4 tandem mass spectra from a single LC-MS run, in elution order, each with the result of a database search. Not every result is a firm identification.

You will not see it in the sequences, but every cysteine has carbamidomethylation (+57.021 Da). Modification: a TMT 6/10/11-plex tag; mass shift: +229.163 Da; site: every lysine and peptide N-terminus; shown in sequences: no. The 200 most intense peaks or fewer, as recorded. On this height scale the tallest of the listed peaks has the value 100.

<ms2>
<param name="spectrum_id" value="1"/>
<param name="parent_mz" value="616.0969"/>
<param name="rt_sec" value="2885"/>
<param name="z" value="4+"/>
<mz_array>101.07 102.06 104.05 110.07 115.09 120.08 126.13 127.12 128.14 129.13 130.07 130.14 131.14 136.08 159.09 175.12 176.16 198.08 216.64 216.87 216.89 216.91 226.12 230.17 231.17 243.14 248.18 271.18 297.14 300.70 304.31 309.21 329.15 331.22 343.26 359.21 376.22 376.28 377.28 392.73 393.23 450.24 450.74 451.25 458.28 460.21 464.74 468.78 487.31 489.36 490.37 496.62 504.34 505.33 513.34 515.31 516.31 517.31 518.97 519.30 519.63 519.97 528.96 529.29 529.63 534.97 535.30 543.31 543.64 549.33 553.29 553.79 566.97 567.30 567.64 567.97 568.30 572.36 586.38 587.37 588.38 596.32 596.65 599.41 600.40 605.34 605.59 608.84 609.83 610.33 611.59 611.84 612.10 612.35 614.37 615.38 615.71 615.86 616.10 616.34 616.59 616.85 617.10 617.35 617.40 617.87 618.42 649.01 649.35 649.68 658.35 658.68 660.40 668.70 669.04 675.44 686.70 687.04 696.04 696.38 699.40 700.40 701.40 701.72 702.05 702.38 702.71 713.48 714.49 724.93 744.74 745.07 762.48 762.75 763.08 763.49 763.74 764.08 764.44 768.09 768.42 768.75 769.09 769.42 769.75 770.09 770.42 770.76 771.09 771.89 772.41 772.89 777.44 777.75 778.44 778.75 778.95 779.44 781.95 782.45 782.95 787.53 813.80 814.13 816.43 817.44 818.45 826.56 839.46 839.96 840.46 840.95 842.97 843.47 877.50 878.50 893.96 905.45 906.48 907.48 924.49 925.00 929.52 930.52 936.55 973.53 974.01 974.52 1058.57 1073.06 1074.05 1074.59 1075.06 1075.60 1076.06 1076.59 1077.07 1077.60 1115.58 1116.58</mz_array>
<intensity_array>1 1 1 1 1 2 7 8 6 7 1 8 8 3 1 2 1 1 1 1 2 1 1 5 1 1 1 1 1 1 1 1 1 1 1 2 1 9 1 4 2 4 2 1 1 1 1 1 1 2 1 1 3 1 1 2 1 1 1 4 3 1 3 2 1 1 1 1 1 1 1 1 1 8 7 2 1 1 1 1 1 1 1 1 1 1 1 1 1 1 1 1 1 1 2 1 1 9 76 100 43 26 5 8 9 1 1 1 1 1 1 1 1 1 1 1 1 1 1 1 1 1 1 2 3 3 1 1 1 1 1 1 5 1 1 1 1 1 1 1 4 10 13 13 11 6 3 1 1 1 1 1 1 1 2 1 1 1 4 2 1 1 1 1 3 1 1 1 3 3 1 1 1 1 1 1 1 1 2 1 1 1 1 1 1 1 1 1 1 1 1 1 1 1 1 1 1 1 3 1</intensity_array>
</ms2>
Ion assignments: 376.28 -> y1; 489.36 -> y2; 675.44 -> y3; 762.48 -> y4; 450.24 -> y5^2; 778.44 -> y9^2; 519.30 -> y9^3; 842.97 -> y10^2; 924.49 -> y11^2; 668.70 -> y13^3; 701.72 -> y14^3; 359.21 -> b1; 458.28 -> b2; 515.31 -> b3; 614.37 -> b4; 777.44 -> b5; 906.48 -> b6; 781.95 -> b10^2; 893.96 -> b12^2; 331.22 -> a1; 487.31 -> a3; 586.38 -> a4; 611.59 -> p-H2O^4; 611.84 -> p-NH3^4; 616.10 -> p^4; 102.06 -> imm(E); 136.08 -> imm(Y); 159.09 -> imm(W); 230.17 -> tag ion; 126.13 -> tag reporter; 127.12 -> tag reporter; 128.14 -> tag reporter; 129.13 -> tag reporter; 130.14 -> tag reporter; 131.14 -> tag reporter; 231.17 -> tag ion+i; 377.28 -> y1+i; 450.74 -> y5^2+i; 516.31 -> b3+i; 519.63 -> y9^3+i; 519.97 -> y9^3+2i; 615.38 -> b4+i; 616.34 -> p^4+i; 616.59 -> p^4+2i; 669.04 -> y13^3+i; 763.49 -> y4+i; 778.95 -> y9^2+i; 782.45 -> b10^2+i; 782.95 -> b10^2+2i; 843.47 -> y10^2+i; 907.48 -> b6+i; 925.00 -> y11^2+i
First choice: EVGVYEALKDDSWLK, carrying a sodium ion in place of a proton (+21.982 Da) at an undetermined site (very likely, 90%)
Protein match: Malate dehydrogenase, cytoplasmic (Mdh1, O88989) | Measured neutral mass: 2460.358 Da

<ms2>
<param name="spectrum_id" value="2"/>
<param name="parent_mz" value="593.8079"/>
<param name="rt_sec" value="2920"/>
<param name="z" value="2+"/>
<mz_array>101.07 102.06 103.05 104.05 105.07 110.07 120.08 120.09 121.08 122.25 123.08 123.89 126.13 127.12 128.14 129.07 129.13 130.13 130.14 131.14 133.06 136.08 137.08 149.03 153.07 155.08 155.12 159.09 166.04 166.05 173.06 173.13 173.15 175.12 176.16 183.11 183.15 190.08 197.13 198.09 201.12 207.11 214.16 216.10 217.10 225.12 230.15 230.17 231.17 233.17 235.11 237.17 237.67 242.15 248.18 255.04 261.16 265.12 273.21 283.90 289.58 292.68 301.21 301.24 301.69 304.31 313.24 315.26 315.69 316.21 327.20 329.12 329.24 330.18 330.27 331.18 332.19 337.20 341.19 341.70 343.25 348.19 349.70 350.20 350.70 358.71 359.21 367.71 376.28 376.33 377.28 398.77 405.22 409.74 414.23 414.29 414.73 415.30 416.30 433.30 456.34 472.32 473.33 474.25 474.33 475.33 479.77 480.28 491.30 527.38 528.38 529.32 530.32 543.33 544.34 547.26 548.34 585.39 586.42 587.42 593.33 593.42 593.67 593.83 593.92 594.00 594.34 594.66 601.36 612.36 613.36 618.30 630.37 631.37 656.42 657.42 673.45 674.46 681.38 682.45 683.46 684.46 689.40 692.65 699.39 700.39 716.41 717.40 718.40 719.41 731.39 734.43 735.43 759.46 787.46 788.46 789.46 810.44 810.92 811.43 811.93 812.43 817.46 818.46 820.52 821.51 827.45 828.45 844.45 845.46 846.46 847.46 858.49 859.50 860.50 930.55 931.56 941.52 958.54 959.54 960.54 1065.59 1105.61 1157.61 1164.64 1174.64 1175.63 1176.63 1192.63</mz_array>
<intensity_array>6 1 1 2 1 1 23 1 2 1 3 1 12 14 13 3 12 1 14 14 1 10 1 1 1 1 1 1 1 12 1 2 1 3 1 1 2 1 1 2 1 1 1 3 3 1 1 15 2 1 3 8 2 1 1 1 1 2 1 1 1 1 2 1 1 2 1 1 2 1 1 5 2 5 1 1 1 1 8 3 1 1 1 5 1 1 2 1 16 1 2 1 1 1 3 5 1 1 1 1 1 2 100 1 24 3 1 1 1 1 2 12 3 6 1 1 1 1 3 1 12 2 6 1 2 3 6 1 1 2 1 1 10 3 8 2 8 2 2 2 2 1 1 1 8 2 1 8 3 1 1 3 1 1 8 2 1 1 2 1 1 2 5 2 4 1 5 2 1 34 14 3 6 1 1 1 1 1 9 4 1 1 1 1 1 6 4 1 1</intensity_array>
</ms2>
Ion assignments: 166.05 -> y1; 329.12 -> y2; 329.24 -> b1; 543.33 -> b3; 656.42 -> b4; 787.46 -> b5; 858.49 -> b6; 102.06 -> y1-CH4SO; 265.12 -> y2-CH4SO; 301.24 -> a1; 759.46 -> a5; 104.05 -> imm(M); 136.08 -> imm(Y); 230.17 -> tag ion; 126.13 -> tag reporter; 127.12 -> tag reporter; 128.14 -> tag reporter; 129.13 -> tag reporter; 130.13 -> tag reporter; 130.14 -> tag reporter; 131.14 -> tag reporter; 137.08 -> imm(Y)+i; 231.17 -> tag ion+i; 544.34 -> b3+i; 788.46 -> b5+i; 859.50 -> b6+i; 860.50 -> b6+2i
First choice: VVDLMAYM[+15.9949] (likely, 80%)
Measured neutral mass: 1185.601 Da

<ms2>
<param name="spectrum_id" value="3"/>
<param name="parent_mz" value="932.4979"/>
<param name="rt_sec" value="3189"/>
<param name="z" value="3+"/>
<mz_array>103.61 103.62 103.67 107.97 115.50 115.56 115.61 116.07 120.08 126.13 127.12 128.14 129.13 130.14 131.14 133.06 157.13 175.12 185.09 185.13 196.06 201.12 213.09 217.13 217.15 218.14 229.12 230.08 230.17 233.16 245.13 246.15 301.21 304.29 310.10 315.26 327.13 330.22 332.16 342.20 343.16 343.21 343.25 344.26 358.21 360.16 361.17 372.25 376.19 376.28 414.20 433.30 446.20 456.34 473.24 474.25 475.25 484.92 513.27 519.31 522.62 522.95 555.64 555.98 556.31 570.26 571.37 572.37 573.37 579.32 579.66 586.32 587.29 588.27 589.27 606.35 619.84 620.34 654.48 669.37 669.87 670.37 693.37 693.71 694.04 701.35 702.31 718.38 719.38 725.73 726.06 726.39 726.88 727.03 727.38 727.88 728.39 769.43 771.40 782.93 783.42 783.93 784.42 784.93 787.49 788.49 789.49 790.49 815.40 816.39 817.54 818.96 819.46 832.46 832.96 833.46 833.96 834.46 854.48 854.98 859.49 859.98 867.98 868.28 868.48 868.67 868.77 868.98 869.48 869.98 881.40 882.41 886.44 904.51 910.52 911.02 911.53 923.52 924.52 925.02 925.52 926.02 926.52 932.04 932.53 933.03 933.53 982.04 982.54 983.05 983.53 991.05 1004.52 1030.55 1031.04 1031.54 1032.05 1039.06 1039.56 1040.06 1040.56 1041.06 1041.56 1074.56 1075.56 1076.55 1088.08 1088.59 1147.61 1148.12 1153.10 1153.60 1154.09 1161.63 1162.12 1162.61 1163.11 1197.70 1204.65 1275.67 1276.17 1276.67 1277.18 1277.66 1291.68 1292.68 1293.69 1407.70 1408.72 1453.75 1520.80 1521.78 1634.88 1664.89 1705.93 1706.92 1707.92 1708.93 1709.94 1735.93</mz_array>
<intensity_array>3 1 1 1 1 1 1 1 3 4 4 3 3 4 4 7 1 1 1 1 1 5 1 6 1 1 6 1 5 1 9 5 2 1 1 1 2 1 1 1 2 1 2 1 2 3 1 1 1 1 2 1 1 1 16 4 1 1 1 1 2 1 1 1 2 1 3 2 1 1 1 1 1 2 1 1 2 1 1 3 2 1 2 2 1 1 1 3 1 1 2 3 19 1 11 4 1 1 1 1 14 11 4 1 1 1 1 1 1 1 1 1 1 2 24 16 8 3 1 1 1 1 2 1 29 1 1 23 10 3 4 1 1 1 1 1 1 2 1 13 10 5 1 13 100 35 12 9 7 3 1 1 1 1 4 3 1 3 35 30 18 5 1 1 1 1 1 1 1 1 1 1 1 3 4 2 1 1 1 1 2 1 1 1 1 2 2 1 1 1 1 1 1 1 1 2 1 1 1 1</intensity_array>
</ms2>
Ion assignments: 133.06 -> y1; 246.15 -> y2; 361.17 -> y3; 474.25 -> y4; 718.38 -> y6; 301.21 -> b1; 372.25 -> b2; 519.31 -> b3; 606.35 -> b4; 881.40 -> b6; 619.84 -> b7^2; 669.37 -> b8^2; 726.88 -> b9^2; 783.42 -> b10^2; 832.96 -> b11^2; 868.48 -> b12^2; 925.02 -> b13^2; 982.04 -> b14^2; 1039.56 -> b15^2; 1088.08 -> b16^2; 1161.63 -> b17^2; 1275.67 -> b19^2; 229.12 -> y2-NH3; 343.16 -> y3-H2O; 701.35 -> y6-NH3; 815.40 -> y7-H2O; 1030.55 -> b15-H2O^2; 1031.04 -> b15-NH3^2; 1153.10 -> b17-NH3^2; 157.13 -> internal-AI-CO; 185.09 -> internal-DP-CO; 185.13 -> internal-AI; 213.09 -> internal-DP; 217.13 -> internal-PF-CO; 230.08 -> internal-ND; 245.13 -> internal-PF; 327.13 -> internal-NDP; 342.20 -> internal-IDL; 358.21 -> internal-PFI; 360.16 -> internal-DPF; 376.19 -> internal-FID; 414.20 -> internal-AIND; 473.24 -> internal-DPFI; 586.32 -> internal-PFIDL; 120.08 -> imm(F); 230.17 -> tag ion; 126.13 -> tag reporter; 127.12 -> tag reporter; 128.14 -> tag reporter; 129.13 -> tag reporter; 130.14 -> tag reporter; 131.14 -> tag reporter; 218.14 -> internal-PF-CO+i; 343.21 -> internal-IDL+i; 475.25 -> y4+i; 620.34 -> b7^2+i; 669.87 -> b8^2+i; 670.37 -> b8^2+2i; 719.38 -> y6+i; 727.38 -> b9^2+i; 727.88 -> b9^2+2i; 728.39 -> b9^2+3i; 783.93 -> b10^2+i; 784.42 -> b10^2+2i; 784.93 -> b10^2+3i; 833.46 -> b11^2+i; 833.96 -> b11^2+2i; 834.46 -> b11^2+3i; 868.98 -> b12^2+i; 869.48 -> b12^2+2i; 869.98 -> b12^2+3i; 882.41 -> b6+i; 925.52 -> b13^2+i; 926.02 -> b13^2+2i; 926.52 -> b13^2+3i; 982.54 -> b14^2+i; 983.05 -> b14^2+2i; 1031.54 -> b15-NH3^2+i; 1032.05 -> b15-NH3^2+2i; 1040.06 -> b15^2+i; 1040.56 -> b15^2+2i; 1041.06 -> b15^2+3i; 1088.59 -> b16^2+i; 1153.60 -> b17-NH3^2+i; 1154.09 -> b17-NH3^2+2i; 1162.12 -> b17^2+i; 1162.61 -> b17^2+2i; 1163.11 -> b17^2+3i; 1276.17 -> b19^2+i; 1276.67 -> b19^2+2i; 1277.18 -> b19^2+3i
First choice: AAFSCDKVDIVAINDPFIDLN (near certain, 99%)
Molecular formula: C120[13C]8H201N27[15N]2O38S | Share of listed intensity explained: 63% | Cleavages seen: 19 of 20 | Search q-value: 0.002 | Measured neutral mass: 2794.472 Da | Termini: one end was not made by the enzyme

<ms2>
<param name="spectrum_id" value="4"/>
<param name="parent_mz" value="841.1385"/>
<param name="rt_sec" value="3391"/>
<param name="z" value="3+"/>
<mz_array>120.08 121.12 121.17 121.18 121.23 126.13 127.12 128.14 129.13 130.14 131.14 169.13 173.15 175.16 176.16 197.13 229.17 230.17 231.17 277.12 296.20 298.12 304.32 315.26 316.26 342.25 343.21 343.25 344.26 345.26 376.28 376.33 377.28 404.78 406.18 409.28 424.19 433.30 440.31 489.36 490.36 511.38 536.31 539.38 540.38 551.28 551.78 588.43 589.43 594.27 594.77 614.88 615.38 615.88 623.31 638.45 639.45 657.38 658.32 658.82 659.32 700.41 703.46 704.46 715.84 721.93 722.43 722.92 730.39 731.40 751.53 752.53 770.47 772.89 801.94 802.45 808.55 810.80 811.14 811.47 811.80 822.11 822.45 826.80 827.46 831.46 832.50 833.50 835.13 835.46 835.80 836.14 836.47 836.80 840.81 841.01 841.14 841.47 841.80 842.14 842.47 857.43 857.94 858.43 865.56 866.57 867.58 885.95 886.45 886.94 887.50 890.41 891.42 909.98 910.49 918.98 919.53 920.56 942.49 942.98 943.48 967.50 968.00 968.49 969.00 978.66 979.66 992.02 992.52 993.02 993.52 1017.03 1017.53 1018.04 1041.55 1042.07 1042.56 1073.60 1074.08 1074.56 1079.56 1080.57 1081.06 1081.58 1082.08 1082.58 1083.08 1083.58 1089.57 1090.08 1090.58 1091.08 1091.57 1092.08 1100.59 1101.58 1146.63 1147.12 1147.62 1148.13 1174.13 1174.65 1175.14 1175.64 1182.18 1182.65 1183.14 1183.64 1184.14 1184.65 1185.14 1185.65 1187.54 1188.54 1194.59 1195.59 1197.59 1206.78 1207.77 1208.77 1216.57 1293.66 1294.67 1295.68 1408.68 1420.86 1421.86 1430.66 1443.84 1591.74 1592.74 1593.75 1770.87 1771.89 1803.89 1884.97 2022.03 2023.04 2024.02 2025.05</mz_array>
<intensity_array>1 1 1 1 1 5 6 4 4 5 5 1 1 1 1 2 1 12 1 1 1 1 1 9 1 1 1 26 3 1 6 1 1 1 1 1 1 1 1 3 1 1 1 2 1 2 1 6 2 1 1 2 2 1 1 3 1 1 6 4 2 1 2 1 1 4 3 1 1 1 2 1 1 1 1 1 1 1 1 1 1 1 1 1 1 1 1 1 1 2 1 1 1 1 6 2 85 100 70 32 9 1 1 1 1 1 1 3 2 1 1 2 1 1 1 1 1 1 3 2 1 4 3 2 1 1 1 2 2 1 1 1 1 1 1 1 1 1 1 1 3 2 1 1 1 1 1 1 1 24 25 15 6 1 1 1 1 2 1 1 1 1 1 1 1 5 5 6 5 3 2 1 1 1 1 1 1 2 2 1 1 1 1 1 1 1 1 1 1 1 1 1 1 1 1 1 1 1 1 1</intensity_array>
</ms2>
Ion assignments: 376.28 -> y1; 489.36 -> y2; 588.43 -> y3; 703.46 -> y4; 832.50 -> y5; 919.53 -> y6; 1079.56 -> y7; 1216.57 -> y8; 658.32 -> y9^2; 1430.66 -> y10; 715.84 -> y10^2; 857.43 -> y13^2; 1770.87 -> y14; 885.95 -> y14^2; 942.49 -> y15^2; 992.02 -> y16^2; 1041.55 -> y17^2; 1090.08 -> y18^2; 343.25 -> b1; 440.31 -> b2; 539.38 -> b3; 638.45 -> b4; 751.53 -> b5; 808.55 -> b6; 978.66 -> b8; 1206.78 -> b10; 315.26 -> a1; 511.38 -> a3; 835.13 -> p-H2O^3; 841.14 -> p^3; 169.13 -> internal-PV-CO; 197.13 -> internal-PV; 296.20 -> internal-PVV; 409.28 -> internal-PVVI; 230.17 -> tag ion; 126.13 -> tag reporter; 127.12 -> tag reporter; 128.14 -> tag reporter; 129.13 -> tag reporter; 130.14 -> tag reporter; 131.14 -> tag reporter; 231.17 -> tag ion+i; 316.26 -> a1+i; 344.26 -> b1+i; 345.26 -> b1+2i; 377.28 -> y1+i; 490.36 -> y2+i; 540.38 -> b3+i; 589.43 -> y3+i; 639.45 -> b4+i; 658.82 -> y9^2+i; 659.32 -> y9^2+2i; 704.46 -> y4+i; 752.53 -> b5+i; 835.46 -> p-H2O^3+i; 835.80 -> p-H2O^3+2i; 836.14 -> p-H2O^3+3i; 841.47 -> p^3+i; 841.80 -> p^3+2i; 842.14 -> p^3+3i; 857.94 -> y13^2+i; 886.45 -> y14^2+i; 979.66 -> b8+i; 992.52 -> y16^2+i; 993.02 -> y16^2+2i; 993.52 -> y16^2+3i; 1080.57 -> y7+i; 1090.58 -> y18^2+i; 1091.08 -> y18^2+2i; 1207.77 -> b10+i; 1208.77 -> b10+2i
First choice: LPVVIGGLLDVDCSEDVIK + a sodium ion in place of a proton (+21.982 Da) (site open) (very likely, 90%)
Protein match: Clathrin heavy chain 1 (Cltc, P11442) | Measured neutral mass: 2520.394 Da

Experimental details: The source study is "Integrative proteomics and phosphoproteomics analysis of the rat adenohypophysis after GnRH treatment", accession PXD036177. The sample was taken from Rattus norvegicus. The sample: material: adenohypophysis; multiplexed conditions: negative control and GnRH (gonadorelin) treated. Cleaved with trypsin. Note that the data were acquired on Q Exactive HF with HCD fragmentation.